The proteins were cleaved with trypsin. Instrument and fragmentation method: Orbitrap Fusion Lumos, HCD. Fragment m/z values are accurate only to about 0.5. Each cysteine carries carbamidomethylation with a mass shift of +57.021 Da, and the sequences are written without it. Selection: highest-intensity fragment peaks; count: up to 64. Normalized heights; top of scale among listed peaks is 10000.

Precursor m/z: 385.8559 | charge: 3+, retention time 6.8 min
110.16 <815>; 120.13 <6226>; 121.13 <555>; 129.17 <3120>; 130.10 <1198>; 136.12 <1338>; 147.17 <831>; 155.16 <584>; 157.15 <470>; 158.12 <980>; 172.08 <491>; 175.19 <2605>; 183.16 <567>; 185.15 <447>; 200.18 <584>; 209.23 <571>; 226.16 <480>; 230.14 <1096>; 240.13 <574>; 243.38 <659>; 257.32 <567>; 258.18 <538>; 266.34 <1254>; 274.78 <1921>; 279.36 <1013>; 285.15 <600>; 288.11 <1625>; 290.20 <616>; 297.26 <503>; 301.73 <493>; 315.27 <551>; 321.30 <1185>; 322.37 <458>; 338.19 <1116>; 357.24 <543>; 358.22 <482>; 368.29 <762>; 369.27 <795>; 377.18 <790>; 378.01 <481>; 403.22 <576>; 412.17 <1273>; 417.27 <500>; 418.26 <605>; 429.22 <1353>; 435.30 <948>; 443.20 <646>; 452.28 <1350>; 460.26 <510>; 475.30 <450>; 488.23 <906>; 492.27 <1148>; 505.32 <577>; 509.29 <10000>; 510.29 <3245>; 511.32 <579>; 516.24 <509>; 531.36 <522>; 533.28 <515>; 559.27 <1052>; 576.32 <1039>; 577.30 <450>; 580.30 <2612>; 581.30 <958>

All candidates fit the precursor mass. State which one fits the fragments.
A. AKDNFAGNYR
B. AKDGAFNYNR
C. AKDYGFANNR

AKDNFAGNYR, choice A. Matched b and y ion counts: 12 for A, 8 for B and 6 for C.

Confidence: firm, 99%
Peak assignments:
175.19,y1
338.19,y2
452.28,y3
509.29,y4
580.30,y5
200.18,b2
429.22,b4
576.32,b5
157.15,y1-H2O
492.27,y4-NH3
183.16,b2-NH3
158.12,y1-NH3 or b3²⁺
120.13,F immonium
136.12,Y immonium
510.29,y4+i
577.30,b5+i
581.30,y5+i